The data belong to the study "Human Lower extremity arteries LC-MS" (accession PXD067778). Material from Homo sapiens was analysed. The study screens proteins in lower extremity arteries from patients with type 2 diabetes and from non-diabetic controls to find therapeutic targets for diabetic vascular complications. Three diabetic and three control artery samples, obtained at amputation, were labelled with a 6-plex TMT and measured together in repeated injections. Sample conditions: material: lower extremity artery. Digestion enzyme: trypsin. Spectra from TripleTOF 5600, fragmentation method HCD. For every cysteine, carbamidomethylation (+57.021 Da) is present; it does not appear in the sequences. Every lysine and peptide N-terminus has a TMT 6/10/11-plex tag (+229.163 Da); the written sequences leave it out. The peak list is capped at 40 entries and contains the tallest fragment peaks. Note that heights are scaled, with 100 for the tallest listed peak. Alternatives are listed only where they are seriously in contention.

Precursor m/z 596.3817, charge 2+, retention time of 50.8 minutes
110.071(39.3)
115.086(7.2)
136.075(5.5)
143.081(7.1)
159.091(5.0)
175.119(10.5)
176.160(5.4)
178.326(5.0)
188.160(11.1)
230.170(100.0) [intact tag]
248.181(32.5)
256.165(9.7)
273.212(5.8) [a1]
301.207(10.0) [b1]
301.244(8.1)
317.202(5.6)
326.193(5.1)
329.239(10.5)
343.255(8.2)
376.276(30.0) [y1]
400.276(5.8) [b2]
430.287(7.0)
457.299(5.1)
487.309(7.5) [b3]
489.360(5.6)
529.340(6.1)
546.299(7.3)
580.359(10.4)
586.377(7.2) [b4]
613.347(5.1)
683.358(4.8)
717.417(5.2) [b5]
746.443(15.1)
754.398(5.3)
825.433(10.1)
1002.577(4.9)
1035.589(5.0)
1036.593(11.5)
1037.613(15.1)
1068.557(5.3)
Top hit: AVSVMVK
Conf.: very high, 99%
Mods: only the fixed ones
Elemental formula: C48[13C]8H100N10[15N]2O13S
Cleavages seen: 6 of 6
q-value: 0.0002
Neutral mass: 1190.749 Da